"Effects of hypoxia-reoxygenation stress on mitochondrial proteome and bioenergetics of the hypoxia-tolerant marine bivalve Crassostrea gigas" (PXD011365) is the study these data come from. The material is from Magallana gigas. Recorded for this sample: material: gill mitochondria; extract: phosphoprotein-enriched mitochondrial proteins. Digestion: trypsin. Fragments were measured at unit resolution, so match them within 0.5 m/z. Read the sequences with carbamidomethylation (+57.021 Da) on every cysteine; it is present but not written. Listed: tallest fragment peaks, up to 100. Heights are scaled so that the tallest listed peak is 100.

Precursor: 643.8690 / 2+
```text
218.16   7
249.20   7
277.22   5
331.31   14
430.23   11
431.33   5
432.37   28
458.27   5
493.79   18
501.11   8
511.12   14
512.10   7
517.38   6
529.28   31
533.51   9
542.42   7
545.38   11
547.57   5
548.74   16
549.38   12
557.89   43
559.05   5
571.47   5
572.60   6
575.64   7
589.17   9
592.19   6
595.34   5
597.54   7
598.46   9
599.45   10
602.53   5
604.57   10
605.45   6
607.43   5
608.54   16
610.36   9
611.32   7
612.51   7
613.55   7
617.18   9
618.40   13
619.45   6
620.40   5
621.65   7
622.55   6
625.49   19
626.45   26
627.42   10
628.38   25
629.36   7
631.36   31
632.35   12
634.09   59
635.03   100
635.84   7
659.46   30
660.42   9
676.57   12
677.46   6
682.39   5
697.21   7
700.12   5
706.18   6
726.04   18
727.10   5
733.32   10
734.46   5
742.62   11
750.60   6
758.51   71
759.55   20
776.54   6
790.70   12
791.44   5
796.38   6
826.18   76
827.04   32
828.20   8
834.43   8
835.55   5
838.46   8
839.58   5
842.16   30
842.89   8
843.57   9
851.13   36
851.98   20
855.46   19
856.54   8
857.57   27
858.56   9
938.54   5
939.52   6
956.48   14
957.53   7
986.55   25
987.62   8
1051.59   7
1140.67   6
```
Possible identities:
1. ATQEVVNLTIAK	99%
Modifications: none
Theoretical neutral mass: 1285.7242 Da
Precursor mass error: -0.6 ppm
Backbone bonds with an ion: 11 of 11
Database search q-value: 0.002
Fragment annotation:
m/z 218.16: y2
m/z 331.31: y3
m/z 432.37: y4
m/z 545.38: y5
m/z 659.46: y6
m/z 758.51: y7
m/z 857.57: y8
m/z 986.55: y9
m/z 493.79: y9^2
m/z 557.89: y10^2
m/z 608.54: y11^2
m/z 430.23: b4
m/z 529.28: b5
m/z 628.38: b6
m/z 855.46: b8
m/z 956.48: b9
m/z 1140.67: b11
m/z 610.36: b6-H2O
m/z 838.46: b8-NH3
m/z 938.54: b9-H2O
m/z 939.52: b9-NH3
m/z 1051.59: b10-H2O
m/z 635.03: precursor-H2O^2
m/z 629.36: b6 iso1
m/z 660.42: y6 iso1
m/z 759.55: y7 iso1
m/z 856.54: b8 iso1
m/z 858.56: y8 iso1
m/z 957.53: b9 iso1
m/z 987.62: y9 iso1